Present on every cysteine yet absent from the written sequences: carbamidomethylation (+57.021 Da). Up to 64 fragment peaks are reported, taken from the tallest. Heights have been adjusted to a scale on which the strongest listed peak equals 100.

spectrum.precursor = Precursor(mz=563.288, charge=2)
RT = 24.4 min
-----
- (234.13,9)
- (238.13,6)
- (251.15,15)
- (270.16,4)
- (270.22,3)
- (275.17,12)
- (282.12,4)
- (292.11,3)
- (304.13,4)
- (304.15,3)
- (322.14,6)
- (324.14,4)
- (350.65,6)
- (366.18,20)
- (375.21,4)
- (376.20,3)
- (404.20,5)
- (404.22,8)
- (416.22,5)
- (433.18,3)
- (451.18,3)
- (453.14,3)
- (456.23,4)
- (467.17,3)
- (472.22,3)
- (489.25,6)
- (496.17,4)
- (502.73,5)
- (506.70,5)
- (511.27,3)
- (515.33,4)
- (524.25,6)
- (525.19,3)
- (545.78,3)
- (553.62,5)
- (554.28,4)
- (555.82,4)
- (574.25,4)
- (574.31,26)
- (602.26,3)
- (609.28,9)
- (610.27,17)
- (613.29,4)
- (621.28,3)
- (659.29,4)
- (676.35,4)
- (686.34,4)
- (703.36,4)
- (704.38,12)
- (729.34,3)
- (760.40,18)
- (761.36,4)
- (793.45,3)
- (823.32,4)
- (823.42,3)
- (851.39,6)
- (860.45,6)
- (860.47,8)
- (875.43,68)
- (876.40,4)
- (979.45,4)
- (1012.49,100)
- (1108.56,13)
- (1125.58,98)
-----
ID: LHDWGLEGAK (confidence 99%)
Mods: none
Molecular formula: C51H76N14O15
Calculated monoisotopic mass: 1124.5615 Da
Matched intensity: 46%
From protein: NADH-quinone oxidoreductase subunit F (nuoF, A0A0H3C9B9)
Order not fixed by the main ion series: G8-A9
Fragment ions: 275.17: y3+ | 404.22: y4+ | 574.31: y6+ | 760.40: y7+ | 875.43: y8+ | 1012.49: y9+ | 251.15: b2+ | 366.18: b3+ | 609.28: b5+ | 851.39: b7+ | 979.45: b9+ | 554.28: parent-H2O++ | 472.22: int DWGL

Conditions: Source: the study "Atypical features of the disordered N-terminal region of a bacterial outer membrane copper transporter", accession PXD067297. Origin (species): Caulobacter vibrioides NA1000. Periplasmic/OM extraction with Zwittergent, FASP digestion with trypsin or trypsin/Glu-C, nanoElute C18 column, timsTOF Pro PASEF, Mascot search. Proteolytic enzyme: trypsin. Source instrument: timsTOF Pro.